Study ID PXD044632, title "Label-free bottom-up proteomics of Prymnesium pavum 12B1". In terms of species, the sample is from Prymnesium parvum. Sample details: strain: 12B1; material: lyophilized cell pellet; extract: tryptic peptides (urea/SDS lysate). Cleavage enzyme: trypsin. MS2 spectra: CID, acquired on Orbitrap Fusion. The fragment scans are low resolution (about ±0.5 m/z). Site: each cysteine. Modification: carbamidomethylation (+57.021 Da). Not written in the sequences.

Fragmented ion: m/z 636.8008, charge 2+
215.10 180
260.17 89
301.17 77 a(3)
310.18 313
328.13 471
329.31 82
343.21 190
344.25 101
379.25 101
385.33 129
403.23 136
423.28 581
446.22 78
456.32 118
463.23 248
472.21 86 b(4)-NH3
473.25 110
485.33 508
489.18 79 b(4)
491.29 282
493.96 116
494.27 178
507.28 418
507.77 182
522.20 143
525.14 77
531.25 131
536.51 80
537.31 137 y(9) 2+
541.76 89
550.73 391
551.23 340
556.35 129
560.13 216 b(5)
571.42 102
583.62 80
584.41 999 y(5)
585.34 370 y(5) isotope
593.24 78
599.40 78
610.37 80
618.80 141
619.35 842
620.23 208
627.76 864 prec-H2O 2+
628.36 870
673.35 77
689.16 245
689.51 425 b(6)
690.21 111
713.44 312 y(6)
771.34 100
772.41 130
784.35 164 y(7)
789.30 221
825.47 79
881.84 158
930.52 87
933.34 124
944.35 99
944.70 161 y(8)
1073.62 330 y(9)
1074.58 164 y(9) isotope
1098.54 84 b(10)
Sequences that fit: {"AQECAEPQLAR": "99%"}
PTMs: only the fixed ones | Molecular formula: C51H85N17O19S | Monoisotopic mass: 1271.5928 Da | Error: -4.5 ppm | Explained intensity: 31% | Bonds covered: 6 of 10 | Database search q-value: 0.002 | Organism: Prymnesium parvum | Precursor neutral mass: 1271.587 Da